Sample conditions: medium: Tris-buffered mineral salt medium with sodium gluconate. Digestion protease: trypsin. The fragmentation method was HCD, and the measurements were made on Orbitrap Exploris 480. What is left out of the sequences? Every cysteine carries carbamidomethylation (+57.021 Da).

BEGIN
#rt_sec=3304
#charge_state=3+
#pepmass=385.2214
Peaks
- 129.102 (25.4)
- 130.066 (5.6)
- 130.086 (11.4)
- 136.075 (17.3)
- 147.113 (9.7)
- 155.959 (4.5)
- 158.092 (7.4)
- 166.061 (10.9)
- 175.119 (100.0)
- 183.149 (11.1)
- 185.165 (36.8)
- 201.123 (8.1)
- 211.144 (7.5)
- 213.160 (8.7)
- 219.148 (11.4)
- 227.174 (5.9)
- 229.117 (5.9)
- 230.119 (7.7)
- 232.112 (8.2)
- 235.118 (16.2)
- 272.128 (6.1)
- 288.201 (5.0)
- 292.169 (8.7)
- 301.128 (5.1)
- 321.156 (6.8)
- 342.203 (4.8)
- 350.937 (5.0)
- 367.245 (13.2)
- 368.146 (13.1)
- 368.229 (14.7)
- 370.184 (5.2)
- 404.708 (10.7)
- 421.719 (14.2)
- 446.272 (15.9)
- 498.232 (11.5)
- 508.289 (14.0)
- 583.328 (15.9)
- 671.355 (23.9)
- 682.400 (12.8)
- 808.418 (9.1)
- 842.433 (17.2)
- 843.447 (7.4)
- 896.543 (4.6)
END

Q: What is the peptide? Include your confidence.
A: VLVCVHGLTR, confident

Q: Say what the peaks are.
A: 158.092 -> y1-NH3, 175.119 -> y1, 185.165 -> a2, 213.160 -> b2, 292.169 -> y5++, 421.719 -> y7++, 446.272 -> y4, 583.328 -> y5, 682.400 -> y6, 842.433 -> y7

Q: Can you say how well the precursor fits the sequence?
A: m/z (calc) = 385.2219; error = -1.2 ppm.

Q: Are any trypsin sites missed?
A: No.